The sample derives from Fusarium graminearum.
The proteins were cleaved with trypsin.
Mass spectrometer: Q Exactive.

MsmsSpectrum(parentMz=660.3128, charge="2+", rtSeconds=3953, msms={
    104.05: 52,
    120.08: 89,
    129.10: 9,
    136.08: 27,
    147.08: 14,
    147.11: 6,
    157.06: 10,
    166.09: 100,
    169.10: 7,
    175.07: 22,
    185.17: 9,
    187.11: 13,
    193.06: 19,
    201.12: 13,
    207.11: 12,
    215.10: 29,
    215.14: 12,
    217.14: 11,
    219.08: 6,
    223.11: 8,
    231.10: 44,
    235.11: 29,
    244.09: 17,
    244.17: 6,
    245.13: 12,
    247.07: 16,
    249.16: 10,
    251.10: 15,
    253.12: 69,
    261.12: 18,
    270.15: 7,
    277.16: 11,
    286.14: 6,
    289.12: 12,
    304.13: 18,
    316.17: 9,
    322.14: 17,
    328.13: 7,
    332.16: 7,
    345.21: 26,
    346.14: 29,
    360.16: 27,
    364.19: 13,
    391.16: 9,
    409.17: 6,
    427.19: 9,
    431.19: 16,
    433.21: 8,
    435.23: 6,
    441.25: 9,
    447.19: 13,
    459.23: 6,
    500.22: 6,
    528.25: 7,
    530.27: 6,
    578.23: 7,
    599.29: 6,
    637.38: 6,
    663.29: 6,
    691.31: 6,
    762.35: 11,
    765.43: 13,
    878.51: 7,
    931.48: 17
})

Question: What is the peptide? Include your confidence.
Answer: VDMLASYLSSSF (prob. 0.99)

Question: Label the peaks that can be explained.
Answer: 166.09 -> y1+, 253.12 -> y2+, 427.19 -> y4+, 215.10 -> b2+, 346.14 -> b3+, 459.23 -> b4+, 530.27 -> b5+, 235.11 -> y2-H2O+, 322.14 -> y3-H2O+, 409.17 -> y4-H2O+, 328.13 -> b3-H2O+, 599.29 -> b6-H2O+, 762.35 -> b7-H2O+, 187.11 -> a2+, 147.08 -> int. SS-CO, 157.06 -> int. SS-H2O, 175.07 -> int. SS, 201.12 -> int. LS, 217.14 -> int. ML-CO, 219.08 -> int. DM-CO, 223.11 -> int. SY-CO, 245.13 -> int. ML, 247.07 -> int. DM, 249.16 -> int. YL-CO, 251.10 -> int. SY, 277.16 -> int. YL, 316.17 -> int. MLA, 360.16 -> int. DML, 364.19 -> int. SYL, 435.23 -> int. LASY, 104.05 -> immonium M, 120.08 -> immonium F, 136.08 -> immonium Y

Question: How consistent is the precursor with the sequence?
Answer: Compared with the calculated m/z (660.3130), the error amounts to -0.3 ppm.

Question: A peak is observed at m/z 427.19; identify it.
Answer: Ion y4+ is the peak at m/z 427.19: the last 4 residues (SSSF), charge 1+.

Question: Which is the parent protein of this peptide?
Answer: 60S ribosomal protein L6 (FUG_LOCUS257870, A0A2H3GA00, Gibberella zeae), residues 176 to 187.